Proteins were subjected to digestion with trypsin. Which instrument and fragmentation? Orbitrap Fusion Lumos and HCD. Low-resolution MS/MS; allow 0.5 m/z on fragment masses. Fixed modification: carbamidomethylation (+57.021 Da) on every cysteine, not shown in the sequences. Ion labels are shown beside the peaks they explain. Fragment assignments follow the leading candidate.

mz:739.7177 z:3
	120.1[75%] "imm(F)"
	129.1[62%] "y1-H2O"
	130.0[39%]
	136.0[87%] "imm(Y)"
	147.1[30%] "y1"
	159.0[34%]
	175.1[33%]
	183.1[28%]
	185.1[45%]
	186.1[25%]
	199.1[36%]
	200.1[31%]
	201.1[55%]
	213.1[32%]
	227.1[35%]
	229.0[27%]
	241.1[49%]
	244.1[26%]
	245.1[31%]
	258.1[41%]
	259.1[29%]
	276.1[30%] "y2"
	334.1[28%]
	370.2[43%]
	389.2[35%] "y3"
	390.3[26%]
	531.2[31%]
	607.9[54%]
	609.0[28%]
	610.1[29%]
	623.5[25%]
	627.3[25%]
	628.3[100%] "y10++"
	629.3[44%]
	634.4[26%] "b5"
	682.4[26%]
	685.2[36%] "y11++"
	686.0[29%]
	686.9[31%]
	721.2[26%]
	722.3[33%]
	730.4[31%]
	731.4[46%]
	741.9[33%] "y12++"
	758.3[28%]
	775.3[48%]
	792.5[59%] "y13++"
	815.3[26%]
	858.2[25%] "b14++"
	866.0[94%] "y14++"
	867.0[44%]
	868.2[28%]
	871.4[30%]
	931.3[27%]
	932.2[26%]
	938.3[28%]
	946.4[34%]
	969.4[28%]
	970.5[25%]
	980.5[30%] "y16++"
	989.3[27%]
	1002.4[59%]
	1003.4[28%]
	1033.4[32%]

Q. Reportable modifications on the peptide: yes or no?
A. Nope.

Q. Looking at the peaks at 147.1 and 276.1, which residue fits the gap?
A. The spacing of 129.0 matches glutamate (E), whose residue mass is 129.0.

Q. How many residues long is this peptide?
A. 18 residues.

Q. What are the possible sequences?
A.
- EEEVFTLNGKYEYLILEK [high]

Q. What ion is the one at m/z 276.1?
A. You are looking at y2 at m/z 276.1, which corresponds to the last 2 residues (EK), charge 1+.